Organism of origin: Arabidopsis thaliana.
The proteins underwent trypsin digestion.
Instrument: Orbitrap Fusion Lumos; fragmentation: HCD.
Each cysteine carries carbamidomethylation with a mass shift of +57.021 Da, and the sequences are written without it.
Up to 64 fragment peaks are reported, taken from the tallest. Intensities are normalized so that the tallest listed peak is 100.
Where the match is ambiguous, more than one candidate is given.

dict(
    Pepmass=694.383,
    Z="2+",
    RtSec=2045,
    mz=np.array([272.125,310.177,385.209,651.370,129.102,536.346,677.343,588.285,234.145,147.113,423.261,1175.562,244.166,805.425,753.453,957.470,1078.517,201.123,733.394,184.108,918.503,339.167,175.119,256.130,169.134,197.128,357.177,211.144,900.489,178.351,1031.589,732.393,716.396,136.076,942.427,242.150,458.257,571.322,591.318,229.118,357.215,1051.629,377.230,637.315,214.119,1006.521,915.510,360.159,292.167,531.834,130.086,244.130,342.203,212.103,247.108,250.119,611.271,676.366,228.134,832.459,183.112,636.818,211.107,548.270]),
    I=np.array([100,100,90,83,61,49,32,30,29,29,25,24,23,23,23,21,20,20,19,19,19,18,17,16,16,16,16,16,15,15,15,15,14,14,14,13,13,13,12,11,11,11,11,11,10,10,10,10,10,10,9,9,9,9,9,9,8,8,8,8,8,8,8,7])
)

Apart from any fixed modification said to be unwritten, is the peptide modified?
No, none.

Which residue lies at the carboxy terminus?
Lysine, K.

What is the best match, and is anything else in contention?
1. EVQLISFHTVSK | 0.99

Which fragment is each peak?
* 129.102 = y1-18
* 130.086 = y1-17
* 147.113 = y1
* 201.123 = a2
* 211.107 = b2-18
* 229.118 = b2
* 234.145 = y2
* 339.167 = b3-18
* 357.177 = b3
* 571.322 = y5
* 805.425 = y7
* 900.489 = y8-18
* 918.503 = y8
* 1031.589 = y9

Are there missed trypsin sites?
None were missed.